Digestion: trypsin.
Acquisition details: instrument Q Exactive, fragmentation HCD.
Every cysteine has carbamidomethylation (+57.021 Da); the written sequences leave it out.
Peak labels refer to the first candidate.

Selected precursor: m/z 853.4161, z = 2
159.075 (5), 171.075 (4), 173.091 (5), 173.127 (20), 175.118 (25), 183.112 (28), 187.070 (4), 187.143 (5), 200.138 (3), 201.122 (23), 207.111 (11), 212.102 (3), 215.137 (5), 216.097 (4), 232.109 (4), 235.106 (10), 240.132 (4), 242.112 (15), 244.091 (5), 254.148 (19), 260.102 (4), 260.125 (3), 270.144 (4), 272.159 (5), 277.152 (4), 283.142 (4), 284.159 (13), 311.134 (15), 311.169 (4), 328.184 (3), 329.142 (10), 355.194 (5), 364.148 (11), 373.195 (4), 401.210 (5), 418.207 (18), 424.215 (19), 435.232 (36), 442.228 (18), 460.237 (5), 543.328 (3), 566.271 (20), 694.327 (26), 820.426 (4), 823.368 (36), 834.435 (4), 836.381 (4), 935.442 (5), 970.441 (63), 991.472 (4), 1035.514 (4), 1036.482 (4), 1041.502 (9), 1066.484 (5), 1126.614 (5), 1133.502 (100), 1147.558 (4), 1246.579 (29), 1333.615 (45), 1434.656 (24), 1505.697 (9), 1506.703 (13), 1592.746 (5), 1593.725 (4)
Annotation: -
Best match: unidentified
Precursor neutral mass: 1704.818 Da